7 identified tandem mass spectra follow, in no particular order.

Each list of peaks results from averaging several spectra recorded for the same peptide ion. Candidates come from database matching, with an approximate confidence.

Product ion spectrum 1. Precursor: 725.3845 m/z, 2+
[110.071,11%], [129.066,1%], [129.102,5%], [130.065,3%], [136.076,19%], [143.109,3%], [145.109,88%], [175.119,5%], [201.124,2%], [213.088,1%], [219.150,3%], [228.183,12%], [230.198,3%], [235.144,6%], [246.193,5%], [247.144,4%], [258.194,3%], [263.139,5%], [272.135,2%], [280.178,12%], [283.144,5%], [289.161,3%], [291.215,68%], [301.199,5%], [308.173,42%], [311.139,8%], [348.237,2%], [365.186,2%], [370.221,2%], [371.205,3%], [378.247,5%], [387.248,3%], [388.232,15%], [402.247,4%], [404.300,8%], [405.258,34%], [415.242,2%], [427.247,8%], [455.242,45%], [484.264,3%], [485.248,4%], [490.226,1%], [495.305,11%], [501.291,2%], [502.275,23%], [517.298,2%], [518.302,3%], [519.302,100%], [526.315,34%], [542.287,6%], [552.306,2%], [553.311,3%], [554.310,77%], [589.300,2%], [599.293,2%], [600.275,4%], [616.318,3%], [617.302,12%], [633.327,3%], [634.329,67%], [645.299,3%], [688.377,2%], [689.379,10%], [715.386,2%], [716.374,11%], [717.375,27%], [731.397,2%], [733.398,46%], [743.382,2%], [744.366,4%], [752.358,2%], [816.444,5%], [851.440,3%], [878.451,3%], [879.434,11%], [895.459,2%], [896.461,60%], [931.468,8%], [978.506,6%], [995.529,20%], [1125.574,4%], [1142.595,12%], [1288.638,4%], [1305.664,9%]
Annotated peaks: 291.215 = y1 +K[iTRAQ4plex], 405.258 = y2 +N, 519.302 = y3 +N, 634.329 = y4 +D, 733.398 = y5 +V, 896.461 = y6 +Y, 995.529 = y7 +V, 1142.595 = y8 +F, 308.173 = b1 +[iTRAQ4plex]-Y, 455.242 = b2 +F, 554.310 = b3 +V, 717.375 = b4 +Y, 816.444 = b5 +V, 931.468 = b6 +D, 387.248 = y2-H2O, 388.232 = y2-NH3, 501.291 = y3-H2O, 502.275 = y3-NH3, 616.318 = y4-H2O, 617.302 = y4-NH3, 715.386 = y5-H2O, 878.451 = y6-H2O, 879.434 = y6-NH3, 978.506 = y7-NH3, 1125.574 = y8-NH3, 280.178 = a1, 427.247 = a2, 526.315 = a3, 689.379 = a4, 716.374 = p-H2O 2+, 219.150 = int. FV-CO, 235.144 = int. VY-CO, 247.144 = int. FV, 263.139 = int. VY, 136.076 = imm Y, 145.109 = whole tag
Best hit: [iTRAQ4plex]-YFVYVDNNK[iTRAQ4plex], almost certain, 99%
Modifications: an iTRAQ 4-plex tag on the N-terminus and an iTRAQ 4-plex tag on K9; Chemical formula: C63[13C]6H100N14[15N]2O18; Calculated mass: 1448.7544 Da; Bonds covered: 8 of 8; Residues the ladder does not order: none

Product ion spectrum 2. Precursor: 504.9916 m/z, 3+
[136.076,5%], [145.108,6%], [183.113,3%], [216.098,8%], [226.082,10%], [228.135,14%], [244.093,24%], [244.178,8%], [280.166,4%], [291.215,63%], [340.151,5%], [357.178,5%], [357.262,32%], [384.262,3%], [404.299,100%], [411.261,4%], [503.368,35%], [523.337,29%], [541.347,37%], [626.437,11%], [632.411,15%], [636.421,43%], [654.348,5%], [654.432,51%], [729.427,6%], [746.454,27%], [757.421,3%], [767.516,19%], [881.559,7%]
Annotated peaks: 291.215 = y1 +K[iTRAQ4plex], 404.299 = y2 +L, 503.368 = y3 +V, 632.411 = y4 +E, 746.454 = y5 +N, 244.178 = b1 +[iTRAQ4plex]-V, 357.262 = b2 +L, 541.347 = b4 +PS, 654.432 = b5 +I, 767.516 = b6 +I, 881.559 = b7 +N, 729.427 = y5-NH3, 523.337 = b4-H2O, 636.421 = b5-H2O, 626.437 = a5, 216.098 = int. NE-CO, 226.082 = int. NE-H2O, 228.135 = int. IN, 244.093 = int. NE, 357.178 = int. INE, 411.261 = int. LPSI, 654.348 = int. PSIINE, 145.108 = whole tag
Best hit: [iTRAQ4plex]-VLPSIINEVLK[iTRAQ4plex], almost certain, 99%
Modifications: an iTRAQ 4-plex tag on the N-terminus and an iTRAQ 4-plex tag on K11; Chemical formula: C65[13C]6H125N15[15N]2O18; Calculated mass: 1511.9531 Da; Bonds covered: 9 of 10; Residues the ladder does not order: P3-S4

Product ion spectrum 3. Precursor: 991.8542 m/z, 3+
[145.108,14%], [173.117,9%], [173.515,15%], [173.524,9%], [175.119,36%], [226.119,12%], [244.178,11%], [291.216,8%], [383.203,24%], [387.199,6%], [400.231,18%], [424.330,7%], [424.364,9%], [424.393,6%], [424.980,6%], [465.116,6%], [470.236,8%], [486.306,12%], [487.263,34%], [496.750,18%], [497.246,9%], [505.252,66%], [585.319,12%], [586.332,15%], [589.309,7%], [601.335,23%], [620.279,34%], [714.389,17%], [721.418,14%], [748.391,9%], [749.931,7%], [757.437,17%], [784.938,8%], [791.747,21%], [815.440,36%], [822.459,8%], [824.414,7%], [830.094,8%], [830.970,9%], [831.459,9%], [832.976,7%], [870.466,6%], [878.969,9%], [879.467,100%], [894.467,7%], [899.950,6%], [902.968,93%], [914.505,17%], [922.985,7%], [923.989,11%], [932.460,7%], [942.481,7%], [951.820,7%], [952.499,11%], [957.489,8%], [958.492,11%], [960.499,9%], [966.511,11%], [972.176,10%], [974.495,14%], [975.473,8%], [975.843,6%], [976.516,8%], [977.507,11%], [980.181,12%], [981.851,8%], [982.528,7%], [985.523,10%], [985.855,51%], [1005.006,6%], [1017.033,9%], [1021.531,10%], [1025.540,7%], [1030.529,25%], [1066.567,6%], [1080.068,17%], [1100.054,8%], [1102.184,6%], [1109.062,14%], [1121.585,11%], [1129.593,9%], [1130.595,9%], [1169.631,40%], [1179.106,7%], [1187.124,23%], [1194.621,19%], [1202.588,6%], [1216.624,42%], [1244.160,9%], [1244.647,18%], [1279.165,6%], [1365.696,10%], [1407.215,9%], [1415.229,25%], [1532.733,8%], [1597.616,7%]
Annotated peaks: 175.119 = y1 +R, 400.231 = y3 +PQ, 487.263 = y4 +S, 586.332 = y5 +V, 714.389 = y6 +Q, 815.440 = y7 +T, 914.505 = y8 +V, 1129.593 = y10 +SQ, 1216.624 = y11 +S, 1532.733 = y15, 902.968 = y16 2+ +K[iTRAQ4plex], 1109.062 = y20 2+, 1187.124 = y21 2+ +R, 1244.647 = y22 2+ +D, 830.094 = y22 3+, 1365.696 = y24 2+ +LE, 244.178 = b1 +[iTRAQ4plex]-V, 486.306 = b3 +LE, 601.335 = b4 +D, 757.437 = b5 +R, 1169.631 = b9, 585.319 = b9 2+, 721.418 = b10 2+ +K[iTRAQ4plex], 749.931 = b11 2+ +G, 879.467 = b14 2+ +SGD, 922.985 = b15 2+ +S, 966.511 = b16 2+ +S, 1030.529 = b17 2+ +Q, 1080.068 = b18 2+ +V, 1130.595 = b19 2+ +T, 1194.621 = b20 2+ +Q, 1244.160 = b21 2+ +V, 383.203 = y3-NH3, 470.236 = y4-NH3, 1025.540 = y9-NH3, 894.467 = y16-NH3 2+, 1100.054 = y20-H2O 2+, 784.938 = b12-NH3 2+, 870.466 = b14-H2O 2+, 957.489 = b16-H2O 2+, 1021.531 = b17-H2O 2+, 1121.585 = b19-H2O 2+, 1279.165 = b22-NH3 2+, 985.855 = p-H2O 3+, 226.119 = int. PQ, 145.108 = whole tag
Best hit: [iTRAQ4plex]-VLEDRPLSDK[iTRAQ4plex]GSGDSSQVTQVSPQR, almost certain, 99%
Modifications: an iTRAQ 4-plex tag on the N-terminus and an iTRAQ 4-plex tag on K10; Chemical formula: C118[13C]6H209N37[15N]2O45; Calculated mass: 2972.5407 Da; Bonds covered: 17 of 24; Residues the ladder does not order: L2-E3, P6-D9, S12-D14, P23-Q24

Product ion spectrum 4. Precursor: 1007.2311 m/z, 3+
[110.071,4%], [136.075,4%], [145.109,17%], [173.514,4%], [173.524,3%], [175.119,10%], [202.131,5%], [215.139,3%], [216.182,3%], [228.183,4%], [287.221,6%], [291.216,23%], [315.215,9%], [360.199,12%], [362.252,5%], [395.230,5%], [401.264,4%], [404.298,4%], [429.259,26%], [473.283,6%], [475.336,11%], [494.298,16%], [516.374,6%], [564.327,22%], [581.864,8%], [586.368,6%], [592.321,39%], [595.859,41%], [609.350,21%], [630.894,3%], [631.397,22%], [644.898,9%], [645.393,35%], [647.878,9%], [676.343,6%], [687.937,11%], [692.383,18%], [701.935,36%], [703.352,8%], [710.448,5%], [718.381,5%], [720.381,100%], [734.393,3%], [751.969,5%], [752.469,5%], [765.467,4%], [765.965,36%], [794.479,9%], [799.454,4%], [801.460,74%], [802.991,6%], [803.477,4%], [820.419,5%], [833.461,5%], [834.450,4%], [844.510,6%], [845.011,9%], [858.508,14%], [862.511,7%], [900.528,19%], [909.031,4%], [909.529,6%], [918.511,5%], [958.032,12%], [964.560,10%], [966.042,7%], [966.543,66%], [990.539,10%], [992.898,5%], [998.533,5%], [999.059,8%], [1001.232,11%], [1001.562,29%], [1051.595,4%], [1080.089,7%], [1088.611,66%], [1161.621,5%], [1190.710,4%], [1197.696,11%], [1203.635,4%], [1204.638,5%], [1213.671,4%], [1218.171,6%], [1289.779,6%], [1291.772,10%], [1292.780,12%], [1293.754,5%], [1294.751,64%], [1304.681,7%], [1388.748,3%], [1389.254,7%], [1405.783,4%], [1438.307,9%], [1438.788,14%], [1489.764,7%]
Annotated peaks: 175.119 = y1 +R, 360.199 = y3 +GQ, 473.283 = y4 +L, 586.368 = y5 +L, 862.511 = y7 +YL, 1088.611 = y9 +PE, 1203.635 = y10 +D, 1304.681 = y11 +T, 1489.764 = y13 +GQ, 1051.595 = y17 2+, 1388.748 = y22 2+, 516.374 = b2 +[iTRAQ4plex]-VK[iTRAQ4plex], 918.511 = b6, 1190.710 = b7 +K[iTRAQ4plex], 595.859 = b7 2+, 1289.779 = b8 +V, 701.935 = b9 2+ +I, 765.965 = b10 2+ +Q, 794.479 = b11 2+ +G, 858.508 = b12 2+ +Q, 909.031 = b13 2+ +T, 966.543 = b14 2+ +D, 958.032 = b14-NH3 2+, 216.182 = a1, 1001.232 = p-H2O 3+, 1001.562 = p-NH3 3+, 136.075 = imm Y, 145.109 = whole tag, 909.529 = b13 2+ iso1, 1204.638 = y10 iso1, 1389.254 = y22 2+ iso1
Best hit: [iTRAQ4plex]-VK[iTRAQ4plex]ESGEK[iTRAQ4plex]VIQGQTDPEYLLLGQR, almost certain, 99%
Modifications: an iTRAQ 4-plex tag on the N-terminus, an iTRAQ 4-plex tag on K2 and an iTRAQ 4-plex tag on K7; Chemical formula: C125[13C]9H223N34[15N]3O41; Calculated mass: 3018.6715 Da; Bonds covered: 16 of 22; Residues the ladder does not order: E3-E6, P15-E16, Y17-L18, G21-Q22

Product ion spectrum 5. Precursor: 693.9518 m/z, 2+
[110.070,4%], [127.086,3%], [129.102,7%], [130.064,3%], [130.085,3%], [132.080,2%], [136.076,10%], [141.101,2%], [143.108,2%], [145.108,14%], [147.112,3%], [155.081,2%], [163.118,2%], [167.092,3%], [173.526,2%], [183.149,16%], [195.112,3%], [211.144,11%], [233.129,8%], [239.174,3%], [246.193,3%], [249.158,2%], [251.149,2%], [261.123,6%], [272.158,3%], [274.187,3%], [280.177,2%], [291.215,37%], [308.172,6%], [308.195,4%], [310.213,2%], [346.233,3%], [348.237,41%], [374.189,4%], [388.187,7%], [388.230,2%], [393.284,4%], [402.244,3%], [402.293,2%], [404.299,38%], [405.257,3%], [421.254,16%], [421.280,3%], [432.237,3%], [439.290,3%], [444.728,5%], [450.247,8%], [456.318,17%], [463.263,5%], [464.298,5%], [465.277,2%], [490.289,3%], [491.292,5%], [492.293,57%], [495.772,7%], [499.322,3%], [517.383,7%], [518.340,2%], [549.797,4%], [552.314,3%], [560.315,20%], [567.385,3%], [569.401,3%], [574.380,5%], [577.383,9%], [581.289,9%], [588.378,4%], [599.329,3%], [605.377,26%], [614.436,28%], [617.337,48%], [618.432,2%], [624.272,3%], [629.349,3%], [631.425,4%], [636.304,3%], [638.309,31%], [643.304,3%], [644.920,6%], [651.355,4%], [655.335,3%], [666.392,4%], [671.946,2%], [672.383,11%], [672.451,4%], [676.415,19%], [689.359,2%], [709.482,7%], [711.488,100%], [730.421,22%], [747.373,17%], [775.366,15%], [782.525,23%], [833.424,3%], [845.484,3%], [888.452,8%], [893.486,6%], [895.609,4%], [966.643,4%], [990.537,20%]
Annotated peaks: 291.215 = y1 +K[iTRAQ4plex], 404.299 = y2 +I, 517.383 = y3 +I, 614.436 = y4 +P, 711.488 = y5 +P, 782.525 = y6 +A, 895.609 = y7 +I, 966.643 = y8 +A, 308.172 = b1 +[iTRAQ4plex]-Y, 421.254 = b2 +L, 492.293 = b3 +A, 605.377 = b4 +I, 676.415 = b5 +A, 274.187 = y1-NH3, 280.177 = a1, 464.298 = a3, 577.383 = a4, 183.149 = int. PI-CO, 195.112 = int. PP, 211.144 = int. PI, 308.195 = int. PPI, 421.280 = int. PPII, 136.076 = imm Y, 145.108 = whole tag
Best hit: [iTRAQ4plex]-YLAIAPPIIK[iTRAQ4plex], almost certain, 99%
Modifications: an iTRAQ 4-plex tag on the N-terminus and an iTRAQ 4-plex tag on K10; Chemical formula: C63[13C]6H115N13[15N]2O14; Calculated mass: 1385.8890 Da; Bonds covered: 9 of 9; Residues the ladder does not order: none

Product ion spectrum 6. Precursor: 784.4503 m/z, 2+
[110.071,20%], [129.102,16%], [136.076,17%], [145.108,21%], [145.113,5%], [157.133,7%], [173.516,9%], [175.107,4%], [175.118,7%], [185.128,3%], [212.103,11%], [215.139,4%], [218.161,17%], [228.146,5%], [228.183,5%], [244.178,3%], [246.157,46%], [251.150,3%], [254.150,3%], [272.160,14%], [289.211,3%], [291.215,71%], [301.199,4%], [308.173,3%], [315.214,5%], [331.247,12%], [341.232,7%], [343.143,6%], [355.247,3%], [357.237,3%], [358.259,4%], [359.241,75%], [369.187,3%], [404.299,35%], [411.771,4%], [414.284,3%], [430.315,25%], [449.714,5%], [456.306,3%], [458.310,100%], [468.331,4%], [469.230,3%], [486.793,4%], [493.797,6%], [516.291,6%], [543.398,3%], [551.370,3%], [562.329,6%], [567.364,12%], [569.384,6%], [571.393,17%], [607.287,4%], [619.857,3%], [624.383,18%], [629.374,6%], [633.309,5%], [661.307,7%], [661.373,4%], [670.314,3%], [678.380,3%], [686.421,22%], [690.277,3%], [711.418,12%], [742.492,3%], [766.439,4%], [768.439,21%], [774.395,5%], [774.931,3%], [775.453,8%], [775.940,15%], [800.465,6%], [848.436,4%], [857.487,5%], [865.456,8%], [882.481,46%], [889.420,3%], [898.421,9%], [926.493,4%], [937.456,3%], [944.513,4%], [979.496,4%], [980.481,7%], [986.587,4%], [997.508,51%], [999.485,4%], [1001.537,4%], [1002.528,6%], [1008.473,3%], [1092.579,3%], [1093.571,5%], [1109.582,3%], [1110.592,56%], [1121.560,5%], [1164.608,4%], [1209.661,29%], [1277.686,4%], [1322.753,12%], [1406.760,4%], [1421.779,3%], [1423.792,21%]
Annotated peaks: 291.215 = y1 +K[iTRAQ4plex], 404.299 = y2 +I, 567.364 = y3 +Y, 624.383 = y4 +G, 711.418 = y5 +S, 768.439 = y6 +G, 882.481 = y7 +N, 997.508 = y8 +D, 1110.592 = y9 +I, 1209.661 = y10 +V, 1322.753 = y11 +I, 246.157 = b1 +[iTRAQ4plex]-T, 359.241 = b2 +I, 458.310 = b3 +V, 571.393 = b4 +I, 686.421 = b5 +D, 800.465 = b6 +N, 857.487 = b7 +G, 944.513 = b8 +S, 1001.537 = b9 +G, 1164.608 = b10 +Y, 1277.686 = b11 +I, 865.456 = y7-NH3, 979.496 = y8-H2O, 980.481 = y8-NH3, 1092.579 = y9-H2O, 1093.571 = y9-NH3, 341.232 = b2-H2O, 218.161 = a1, 331.247 = a2, 430.315 = a3, 543.398 = a4, 775.453 = p-H2O 2+, 775.940 = p-NH3 2+, 136.076 = imm Y, 145.108 = whole tag
Best hit: [iTRAQ4plex]-TIVIDNGSGYIK[iTRAQ4plex], almost certain, 99%
Modifications: an iTRAQ 4-plex tag on the N-terminus and an iTRAQ 4-plex tag on K12; Chemical formula: C65[13C]6H118N16[15N]2O21; Calculated mass: 1566.8861 Da; Bonds covered: 11 of 11; Residues the ladder does not order: none

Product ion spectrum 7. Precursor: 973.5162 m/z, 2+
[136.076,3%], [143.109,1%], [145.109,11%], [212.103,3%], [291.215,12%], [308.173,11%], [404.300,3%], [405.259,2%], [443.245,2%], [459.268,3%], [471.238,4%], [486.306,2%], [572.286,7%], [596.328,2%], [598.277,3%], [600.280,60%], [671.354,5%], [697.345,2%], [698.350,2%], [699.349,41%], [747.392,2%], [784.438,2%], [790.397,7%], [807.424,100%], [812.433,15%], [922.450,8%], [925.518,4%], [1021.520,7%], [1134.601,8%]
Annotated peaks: 459.268 = y4, 596.328 = y5 +H, 807.424 = y7 +PN, 922.450 = y8 +D, 1021.520 = y9 +V, 1134.601 = y10 +L, 308.173 = b1 +[iTRAQ4plex]-Y, 471.238 = b2 +Y, 600.280 = b3 +E, 699.349 = b4 +V, 812.433 = b5 +I, 925.518 = b6 +L, 790.397 = y7-NH3, 443.245 = a2, 572.286 = a3, 671.354 = a4, 784.438 = a5, 212.103 = int. PN, 136.076 = imm Y, 145.109 = whole tag
Best hit: [iTRAQ4plex]-YYEVILVDPNHNAVR, almost certain, 99%
Modifications: an iTRAQ 4-plex tag on the N-terminus; Chemical formula: C86[13C]3H136N23[15N]O25; Calculated mass: 1945.0179 Da; Bonds covered: 10 of 14; Residues the ladder does not order: P9-N10, N12-R15

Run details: Organism(s): Plasmodium falciparum. Which fragmentation method? HCD.